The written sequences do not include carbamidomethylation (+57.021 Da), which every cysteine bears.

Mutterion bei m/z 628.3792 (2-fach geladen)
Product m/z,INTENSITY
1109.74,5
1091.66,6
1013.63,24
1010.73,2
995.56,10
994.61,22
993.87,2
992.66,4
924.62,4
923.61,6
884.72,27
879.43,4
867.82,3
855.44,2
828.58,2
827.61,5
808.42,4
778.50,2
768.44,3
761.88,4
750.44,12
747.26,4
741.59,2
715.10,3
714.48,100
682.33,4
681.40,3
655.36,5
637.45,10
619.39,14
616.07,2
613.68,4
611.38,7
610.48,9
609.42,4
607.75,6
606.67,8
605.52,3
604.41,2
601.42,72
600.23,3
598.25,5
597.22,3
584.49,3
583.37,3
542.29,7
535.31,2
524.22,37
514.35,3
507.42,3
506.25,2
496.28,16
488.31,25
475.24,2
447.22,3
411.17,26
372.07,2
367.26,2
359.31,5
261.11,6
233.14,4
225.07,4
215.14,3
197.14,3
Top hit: EIEGLIIEIVK [99%]
Modifications: none
Molecular formula: C58H102N12O18
Calculated mass: 1254.7435 Da
Error: +0.3 ppm
Matched intensity: 70%
Backbone bonds with an ion: 8 of 10
Protein's organism: Bacillus subtilis
Measured neutral mass: 1254.744 Da
Marked peaks: 215.14: a2, 225.07: b2-H2O, 359.31: y3, 411.17: b4-H2O, 488.31: y4, 507.42: y9^2+, 514.35: a5, 524.22: b5-H2O, 542.29: b5, 583.37: y5-H2O, 584.49: y5-NH3, 601.42: y5, 619.39: precursor-H2O^2+, 637.45: b6-H2O, 655.36: b6, 714.48: y6, 750.44: b7-H2O, 768.44: b7, 827.61: y7, 828.58: y7 13C, 879.43: b8-H2O, 884.72: y8, 992.66: b9-H2O, 1010.73: b9, 1013.63: y9, 1091.66: b10-H2O

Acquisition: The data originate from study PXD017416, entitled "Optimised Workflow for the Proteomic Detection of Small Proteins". The analysed material came from Bacillus subtilis subsp. subtilis str. 168. Recorded for this sample: strain: 168 trp+; material: cells; extract: Lys-C digest; method: LTQ Orbitrap Elite, CID. The peptide ions were fragmented by CID. Fragment m/z values are accurate only to about 0.5.